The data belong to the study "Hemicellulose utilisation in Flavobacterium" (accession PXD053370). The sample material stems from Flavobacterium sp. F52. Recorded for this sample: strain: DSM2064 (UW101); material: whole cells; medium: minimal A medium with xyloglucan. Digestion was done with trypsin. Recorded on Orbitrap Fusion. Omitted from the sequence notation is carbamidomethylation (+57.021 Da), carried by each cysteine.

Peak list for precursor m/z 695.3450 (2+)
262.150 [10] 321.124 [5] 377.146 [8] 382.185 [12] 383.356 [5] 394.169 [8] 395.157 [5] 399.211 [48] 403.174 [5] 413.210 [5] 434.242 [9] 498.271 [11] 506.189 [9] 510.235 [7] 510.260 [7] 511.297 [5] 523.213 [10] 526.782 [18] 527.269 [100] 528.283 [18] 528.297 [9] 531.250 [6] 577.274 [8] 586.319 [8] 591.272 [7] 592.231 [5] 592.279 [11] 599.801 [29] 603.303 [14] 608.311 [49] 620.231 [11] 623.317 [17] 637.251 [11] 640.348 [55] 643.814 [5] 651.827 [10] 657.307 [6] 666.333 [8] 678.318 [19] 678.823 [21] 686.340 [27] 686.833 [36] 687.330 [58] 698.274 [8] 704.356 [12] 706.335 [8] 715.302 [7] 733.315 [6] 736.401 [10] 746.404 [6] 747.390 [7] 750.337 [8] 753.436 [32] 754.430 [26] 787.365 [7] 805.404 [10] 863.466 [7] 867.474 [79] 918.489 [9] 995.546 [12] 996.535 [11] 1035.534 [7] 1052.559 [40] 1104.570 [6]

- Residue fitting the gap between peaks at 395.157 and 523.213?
  That is a gap of 128.056, so it matches glutamine (Q) (residue mass 128.059).

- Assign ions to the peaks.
  y2 = 262.15, b4-H2O = 377.15, y3-NH3 = 382.19, b4 = 395.16, y3 = 399.21, int(GQNL) = 413.21, y7++ = 434.24, y8++ = 498.27, b5-NH3 = 506.19, y4-NH3 = 510.24, b5 = 523.21, y9++ = 526.78, y4 = 527.27, y10-NH3++ = 599.80, y10++ = 608.31, b6-NH3 = 620.23, y5-NH3 = 623.32, b6 = 637.25, y5 = 640.35, y11++ = 651.83, precursor-H2O++ = 686.34, precursor-NH3++ = 686.83, precursor-NH3++ iso1 = 687.33, b7-NH3 = 733.32, y6-NH3 = 736.40, b7 = 750.34, y6 = 753.44, y7 = 867.47, y8 = 995.55, y9-NH3 = 1035.53, y9 = 1052.56

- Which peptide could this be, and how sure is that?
  SSYGQNLLQHSR (confidence 99%)

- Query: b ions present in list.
  b4, b5, b6 and b7.

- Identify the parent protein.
  Ribonuclease Y (rny, A0AA94JNM3, Flavobacterium columnare), residues 330 to 341 (shared; other genes: 1).

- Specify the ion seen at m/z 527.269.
  mz=527.269; ion=y4; description=the last 4 residues (QHSR), charge 1+